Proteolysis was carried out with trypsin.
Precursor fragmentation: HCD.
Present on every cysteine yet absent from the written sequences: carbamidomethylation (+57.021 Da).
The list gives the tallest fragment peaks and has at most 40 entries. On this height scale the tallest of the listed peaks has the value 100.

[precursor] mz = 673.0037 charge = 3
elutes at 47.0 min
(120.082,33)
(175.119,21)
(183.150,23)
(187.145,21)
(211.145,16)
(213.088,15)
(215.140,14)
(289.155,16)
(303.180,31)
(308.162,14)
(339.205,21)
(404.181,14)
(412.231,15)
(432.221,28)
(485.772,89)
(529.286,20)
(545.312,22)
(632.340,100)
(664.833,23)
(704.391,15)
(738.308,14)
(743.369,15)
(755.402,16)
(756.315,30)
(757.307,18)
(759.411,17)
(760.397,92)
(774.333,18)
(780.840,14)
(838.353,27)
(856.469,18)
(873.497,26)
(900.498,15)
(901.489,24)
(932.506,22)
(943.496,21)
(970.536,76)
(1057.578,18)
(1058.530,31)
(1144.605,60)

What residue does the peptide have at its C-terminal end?
It is arginine (R).

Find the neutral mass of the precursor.
In daltons, 2015.989, from (m/z − 1.00728) × 3.

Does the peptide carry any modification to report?
Yes, deamidation on Q16.

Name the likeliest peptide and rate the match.
ETIDNNSVSSPLQSLQ[Deamidated]QR
Confidence in the match: 90%
Could also be: ETIDNNSVSSPLQSLQQ[Deamidated]R (5%)

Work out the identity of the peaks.
m/z 175.119: y1
m/z 183.150: int PL-CO
m/z 187.145: int TI-CO
m/z 211.145: int PL
m/z 213.088: b2-H2O
m/z 215.140: int TI
m/z 303.180: y2
m/z 308.162: y5-NH3++
m/z 339.205: int PLQ
m/z 432.221: y3
m/z 485.772: y8++
m/z 529.286: y9++
m/z 545.312: y4
m/z 632.340: y5
m/z 743.369: y6-NH3
m/z 756.315: b7-H2O
m/z 757.307: b7-NH3
m/z 760.397: y6
m/z 774.333: b7
m/z 856.469: y7-NH3
m/z 873.497: y7
m/z 970.536: y8
m/z 1057.578: y9
m/z 1144.605: y10

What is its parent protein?
Eukaryotic translation initiation factor 3 subunit E (EIF3E, P60228), residues 194 to 211.

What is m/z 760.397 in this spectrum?
Peak at m/z 760.397, assigned y6: the last 6 residues (QSLQQR), charge 1+.